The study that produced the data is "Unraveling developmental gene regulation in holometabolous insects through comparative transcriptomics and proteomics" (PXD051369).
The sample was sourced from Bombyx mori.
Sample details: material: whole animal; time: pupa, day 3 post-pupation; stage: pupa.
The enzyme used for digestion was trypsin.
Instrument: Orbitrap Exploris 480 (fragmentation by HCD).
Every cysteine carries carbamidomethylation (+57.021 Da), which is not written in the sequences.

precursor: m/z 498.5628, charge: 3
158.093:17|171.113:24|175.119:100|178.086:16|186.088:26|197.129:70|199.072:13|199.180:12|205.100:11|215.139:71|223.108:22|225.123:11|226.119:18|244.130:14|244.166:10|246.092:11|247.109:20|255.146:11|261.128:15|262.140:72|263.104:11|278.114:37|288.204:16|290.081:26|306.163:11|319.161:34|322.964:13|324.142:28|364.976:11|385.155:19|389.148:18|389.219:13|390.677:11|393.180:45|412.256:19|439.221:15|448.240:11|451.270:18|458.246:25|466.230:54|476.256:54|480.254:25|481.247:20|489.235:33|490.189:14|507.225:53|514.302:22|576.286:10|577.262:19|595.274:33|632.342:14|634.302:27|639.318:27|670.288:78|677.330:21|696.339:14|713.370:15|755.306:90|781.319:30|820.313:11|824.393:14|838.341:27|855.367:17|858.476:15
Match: KM[Oxidation]LSYGQYNMDK
Confidence: 99%
Theoretical neutral mass: 1492.6690 Da | Backbone bonds with an ion: 8 of 11 | Neutral mass: 1492.667 Da | Residues the ladder does not order: K1-L3, D11-K12
Matched peaks:
* 244.130 = y2-H2O
* 262.140 = y2
* 389.219 = b3
* 393.180 = y3
* 412.256 = b4-CH4SO
* 458.246 = b4-H2O
* 476.256 = b4
* 507.225 = y4
* 632.342 = b6-CH4SO
* 639.318 = b5
* 670.288 = y5
* 696.339 = b6
* 781.319 = y6-NH3
* 824.393 = b7
* 838.341 = y7-NH3
* 855.367 = y7